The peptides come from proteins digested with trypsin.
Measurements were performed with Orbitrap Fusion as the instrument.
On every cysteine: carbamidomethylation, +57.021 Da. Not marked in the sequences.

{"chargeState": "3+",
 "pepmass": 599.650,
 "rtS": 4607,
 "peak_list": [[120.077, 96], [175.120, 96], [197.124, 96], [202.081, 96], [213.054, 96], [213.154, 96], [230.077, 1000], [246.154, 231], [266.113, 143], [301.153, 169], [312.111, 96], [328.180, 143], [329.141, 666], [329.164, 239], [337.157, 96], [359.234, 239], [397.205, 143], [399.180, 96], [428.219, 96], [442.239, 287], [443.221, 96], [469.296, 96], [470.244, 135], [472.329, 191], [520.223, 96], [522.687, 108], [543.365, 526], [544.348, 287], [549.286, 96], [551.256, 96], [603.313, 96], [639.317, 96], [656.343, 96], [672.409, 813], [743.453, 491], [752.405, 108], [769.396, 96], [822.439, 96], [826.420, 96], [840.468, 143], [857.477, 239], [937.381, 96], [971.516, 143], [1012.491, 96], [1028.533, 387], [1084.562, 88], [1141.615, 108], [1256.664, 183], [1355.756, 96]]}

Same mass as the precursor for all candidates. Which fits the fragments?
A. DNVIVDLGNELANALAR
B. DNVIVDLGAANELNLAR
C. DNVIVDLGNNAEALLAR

Which one? C, DNVIVDLGNNAEALLAR. The b and y ion matches total 12 for A, 11 for B and 16 for C.

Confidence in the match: almost certain, 99%
Annotated peaks:
y1 175.12
a2 202.08
b2-NH3 213.05
b2 230.08
y2 246.15
a3 301.15
b3-NH3 312.11
b3 329.14
y3 359.23
y4 472.33
y5 543.37
y6 672.41
y7 743.45
b7 769.40
b8 826.42
y8-NH3 840.47
y8 857.48
y9 971.52
y10 1028.53
y11 1141.62
y12 1256.66